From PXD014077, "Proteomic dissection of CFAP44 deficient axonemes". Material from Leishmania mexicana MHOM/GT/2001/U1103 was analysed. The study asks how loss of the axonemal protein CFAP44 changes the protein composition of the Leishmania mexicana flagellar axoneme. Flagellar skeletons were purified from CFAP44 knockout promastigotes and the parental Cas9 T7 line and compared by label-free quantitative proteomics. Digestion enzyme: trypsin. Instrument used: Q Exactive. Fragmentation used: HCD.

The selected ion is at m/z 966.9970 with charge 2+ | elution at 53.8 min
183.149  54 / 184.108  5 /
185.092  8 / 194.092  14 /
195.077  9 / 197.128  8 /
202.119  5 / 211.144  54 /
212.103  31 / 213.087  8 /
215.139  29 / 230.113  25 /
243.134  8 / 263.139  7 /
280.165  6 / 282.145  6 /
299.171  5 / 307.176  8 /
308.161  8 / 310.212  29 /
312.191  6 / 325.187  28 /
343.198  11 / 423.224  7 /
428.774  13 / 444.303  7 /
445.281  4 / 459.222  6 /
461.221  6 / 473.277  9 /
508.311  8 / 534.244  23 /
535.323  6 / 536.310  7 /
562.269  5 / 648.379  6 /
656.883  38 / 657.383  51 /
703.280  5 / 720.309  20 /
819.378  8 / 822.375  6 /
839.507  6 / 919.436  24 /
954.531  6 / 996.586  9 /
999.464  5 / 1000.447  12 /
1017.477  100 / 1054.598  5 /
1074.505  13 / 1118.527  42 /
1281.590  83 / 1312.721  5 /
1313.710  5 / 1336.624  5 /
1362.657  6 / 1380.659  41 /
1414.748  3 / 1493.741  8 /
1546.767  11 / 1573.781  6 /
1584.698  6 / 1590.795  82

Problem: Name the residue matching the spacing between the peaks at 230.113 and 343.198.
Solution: Difference 113.085, in line with leucine or isoleucine (L/I) (residue mass 113.084).

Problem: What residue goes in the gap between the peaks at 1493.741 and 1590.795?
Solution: Observed difference: 97.054. Matching residue: proline (P). Residue mass: 97.053.

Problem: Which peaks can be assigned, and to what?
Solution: 534.244 = y4, 720.309 = y6 +GE, 819.378 = y7 +V, 1017.477 = y9 +PT, 1118.527 = y10 +T, 1281.590 = y11 +Y, 1380.659 = y12 +V, 1493.741 = y13 +I, 1590.795 = y14 +P, 230.113 = b2 +QT, 343.198 = b3 +L, 703.280 = y6-NH3, 999.464 = y9-H2O, 1000.447 = y9-NH3, 1362.657 = y12-H2O, 1573.781 = y14-NH3, 212.103 = b2-H2O, 213.087 = b2-NH3, 325.187 = b3-H2O, 423.224 = b4-NH3, 535.323 = b5-H2O, 536.310 = b5-NH3, 202.119 = a2, 183.149 = internal-LP-CO, 197.128 = internal-TL-H2O, 211.144 = internal-LP, 215.139 = internal-TL, 263.139 = internal-VY, 310.212 = internal-PIV, 312.191 = internal-TLP, 473.277 = internal-PIVY

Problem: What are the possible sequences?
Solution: QTLPIVYTPTVGEAC[Carbamidomethyl]QR
Confidence: 0.99

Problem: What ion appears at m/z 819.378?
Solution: At m/z 819.378: y7, corresponding to the last 7 residues (VGEACQR), charge 1+.

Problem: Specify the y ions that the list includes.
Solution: y4, y6, y7, y9, y10, y11, y12, y13 and y14.

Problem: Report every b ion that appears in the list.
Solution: b2 and b3.

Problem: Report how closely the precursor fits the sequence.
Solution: Against the calculated m/z of 966.9960, the error is +1.0 ppm.